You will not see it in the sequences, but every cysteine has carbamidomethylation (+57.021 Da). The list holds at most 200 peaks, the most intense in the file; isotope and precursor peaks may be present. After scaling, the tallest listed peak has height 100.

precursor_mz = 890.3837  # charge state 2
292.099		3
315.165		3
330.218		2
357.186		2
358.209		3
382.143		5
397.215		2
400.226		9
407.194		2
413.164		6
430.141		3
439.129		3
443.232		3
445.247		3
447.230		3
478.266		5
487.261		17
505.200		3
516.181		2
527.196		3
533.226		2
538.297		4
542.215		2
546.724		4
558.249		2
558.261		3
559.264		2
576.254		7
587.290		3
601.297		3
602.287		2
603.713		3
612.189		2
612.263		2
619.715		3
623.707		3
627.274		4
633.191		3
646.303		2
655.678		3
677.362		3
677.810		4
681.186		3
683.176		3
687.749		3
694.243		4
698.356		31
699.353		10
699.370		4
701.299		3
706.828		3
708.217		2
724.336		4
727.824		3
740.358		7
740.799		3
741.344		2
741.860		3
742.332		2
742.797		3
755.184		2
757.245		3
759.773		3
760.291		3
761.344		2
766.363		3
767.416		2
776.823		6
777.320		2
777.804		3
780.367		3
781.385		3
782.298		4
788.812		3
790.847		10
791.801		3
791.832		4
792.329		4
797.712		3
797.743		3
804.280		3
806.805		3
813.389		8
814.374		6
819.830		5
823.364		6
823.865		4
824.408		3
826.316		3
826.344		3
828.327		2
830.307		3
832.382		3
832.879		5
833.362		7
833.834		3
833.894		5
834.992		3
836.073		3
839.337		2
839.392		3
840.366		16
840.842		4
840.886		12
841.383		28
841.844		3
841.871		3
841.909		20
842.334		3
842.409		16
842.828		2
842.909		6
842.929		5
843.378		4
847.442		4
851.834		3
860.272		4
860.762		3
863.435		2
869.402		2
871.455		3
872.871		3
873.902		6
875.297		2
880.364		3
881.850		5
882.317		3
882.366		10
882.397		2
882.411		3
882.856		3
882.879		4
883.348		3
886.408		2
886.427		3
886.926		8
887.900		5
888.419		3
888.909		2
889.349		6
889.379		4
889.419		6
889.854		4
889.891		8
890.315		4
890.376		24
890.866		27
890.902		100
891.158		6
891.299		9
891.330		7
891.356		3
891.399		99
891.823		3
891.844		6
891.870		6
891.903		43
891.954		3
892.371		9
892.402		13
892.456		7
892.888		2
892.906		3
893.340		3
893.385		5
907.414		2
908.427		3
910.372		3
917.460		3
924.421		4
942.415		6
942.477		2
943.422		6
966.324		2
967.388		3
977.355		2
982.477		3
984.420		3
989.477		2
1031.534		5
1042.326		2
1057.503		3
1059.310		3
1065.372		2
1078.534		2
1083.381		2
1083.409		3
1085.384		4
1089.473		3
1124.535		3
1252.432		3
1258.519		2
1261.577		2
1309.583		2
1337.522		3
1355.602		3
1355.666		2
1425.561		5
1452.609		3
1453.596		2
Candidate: LNQSDS[Phospho]IEDPNSPAGR
P(correct): 95%
Modified residues: phosphorylation on S6 | Theoretical neutral mass: 1778.7472 Da | Mass error: +3.2 ppm | Explained intensity: 15% | Protein's organism: Homo sapiens | Measured neutral mass: 1778.753 Da | Order taken from the database: Q3-S4, S6-I7, P13-R16
What each peak is: 400.226 -> y4; 407.194 -> y8++; 443.232 -> b4; 487.261 -> y5; 558.261 -> b5; 601.297 -> y6; 627.274 -> b6-H3PO4; 698.356 -> y7; 708.217 -> b6-NH3; 727.824 -> y14-H3PO4++; 740.358 -> b7-H3PO4; 776.823 -> y14++; 777.320 -> y14++ 13C; 813.389 -> y8; 833.834 -> y15++; 841.383 -> prec-H3PO4++; 869.402 -> b8-H3PO4; 881.850 -> prec-NH3++; 924.421 -> y9-H2O; 942.415 -> y9; 943.422 -> y9 13C; 967.388 -> b8; 984.420 -> b9-H3PO4; 1065.372 -> b9-NH3; 1124.535 -> y11-H3PO4; 1337.522 -> y12

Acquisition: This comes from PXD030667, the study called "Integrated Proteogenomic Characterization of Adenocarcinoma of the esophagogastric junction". The sample is from Homo sapiens. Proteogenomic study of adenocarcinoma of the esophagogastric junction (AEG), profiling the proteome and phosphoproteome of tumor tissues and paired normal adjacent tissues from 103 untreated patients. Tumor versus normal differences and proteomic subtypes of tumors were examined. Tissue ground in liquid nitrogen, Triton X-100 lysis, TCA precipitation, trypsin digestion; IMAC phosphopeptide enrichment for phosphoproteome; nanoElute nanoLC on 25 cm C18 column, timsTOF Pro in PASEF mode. Proteins were digested with trypsin.